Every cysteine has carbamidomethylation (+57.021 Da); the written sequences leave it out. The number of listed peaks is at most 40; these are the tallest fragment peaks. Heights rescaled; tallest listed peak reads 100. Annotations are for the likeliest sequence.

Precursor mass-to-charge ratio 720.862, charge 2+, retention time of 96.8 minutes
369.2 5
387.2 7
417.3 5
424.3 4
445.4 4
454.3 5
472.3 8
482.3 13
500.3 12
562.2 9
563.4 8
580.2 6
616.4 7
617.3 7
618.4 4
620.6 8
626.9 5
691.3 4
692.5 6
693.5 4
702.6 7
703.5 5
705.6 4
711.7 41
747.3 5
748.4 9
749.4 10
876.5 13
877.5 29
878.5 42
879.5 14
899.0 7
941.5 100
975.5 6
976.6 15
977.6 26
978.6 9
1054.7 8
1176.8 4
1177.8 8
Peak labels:
m/z 424.3: y3
m/z 941.5: y7
m/z 1054.7: y8
m/z 387.2: b4
m/z 500.3: b5
m/z 369.2: b4-H2O
m/z 482.3: b5-H2O
m/z 472.3: a5
m/z 876.5: a8
m/z 711.7: prec-H2O^2+
Peptide matches:
#1 IGTDIPFCIYNK (confidence 0.90)
Modified residues: only the fixed ones | Elemental formula: C66H101N15O19S | Monoisotopic mass: 1439.7119 Da | Backbone bonds with an ion: 3 of 11 | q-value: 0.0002 | Taxon: Staphylococcus aureus | Precursor neutral mass: 1439.709 Da | Stretches of unproven order: I1-D4, P6-I9, Y10-K12

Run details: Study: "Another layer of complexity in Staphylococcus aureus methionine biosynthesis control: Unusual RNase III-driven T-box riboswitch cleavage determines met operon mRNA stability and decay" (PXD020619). Taxon: Staphylococcus aureus subsp. aureus str. Newman. The protein sample was treated with trypsin for digestion. Which fragmentation method? CID. Fragment m/z values are accurate only to about 0.5.